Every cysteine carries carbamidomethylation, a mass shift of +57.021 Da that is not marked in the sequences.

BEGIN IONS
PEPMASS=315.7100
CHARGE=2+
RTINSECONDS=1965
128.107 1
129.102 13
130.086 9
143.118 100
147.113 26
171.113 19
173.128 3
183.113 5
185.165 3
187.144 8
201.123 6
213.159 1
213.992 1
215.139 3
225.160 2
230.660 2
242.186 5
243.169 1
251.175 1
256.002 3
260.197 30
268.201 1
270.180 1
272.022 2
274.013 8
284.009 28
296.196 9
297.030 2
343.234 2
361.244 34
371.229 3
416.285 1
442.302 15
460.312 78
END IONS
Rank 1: GLVTLK
Confidence: 75%
Other possibilities: GLVTIK, 5%
The I/L forms fit the peaks equally well.
Peak identities for the first candidate: y1 = 147.113, y2 = 260.197, y3 = 361.244, y4 = 460.312, y4^2+ = 230.660, b2 = 171.113, b3 = 270.180, b4 = 371.229, y1-H2O = 129.102, y1-NH3 = 130.086, y2-NH3 = 243.169, y3-H2O = 343.234, y4-H2O = 442.302, a2 = 143.118, a3 = 242.186, internal VT-CO = 173.128, internal VT-H2O = 183.113, internal LV-CO = 185.165, internal TL-CO = 187.144, internal VT = 201.123, internal LV = 213.159, internal TL = 215.139

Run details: Sample species: Homo sapiens. Fragmentation method: HCD.